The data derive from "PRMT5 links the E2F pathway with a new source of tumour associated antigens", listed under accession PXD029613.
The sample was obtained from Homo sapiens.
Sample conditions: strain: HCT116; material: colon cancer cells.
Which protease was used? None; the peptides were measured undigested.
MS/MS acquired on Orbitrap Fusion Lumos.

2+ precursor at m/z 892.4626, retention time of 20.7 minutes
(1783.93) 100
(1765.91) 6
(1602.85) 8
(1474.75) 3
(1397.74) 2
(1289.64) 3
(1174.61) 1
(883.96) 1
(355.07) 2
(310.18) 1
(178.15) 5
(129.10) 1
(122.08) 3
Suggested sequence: (ac)-SEKSGQSTKAKDGKKY [strong, 90%]
Share of listed intensity explained: 87%
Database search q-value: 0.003
Source protein: Protein PRRC2C (PRRC2C, Q9Y520)
Species: Homo sapiens
Fragment matches: parent at 1783.93 | b15 at 1602.85 | b14 at 1474.75 | b12 at 1289.64 | y13 at 1397.74 | b11 at 1174.61 | y2 at 310.18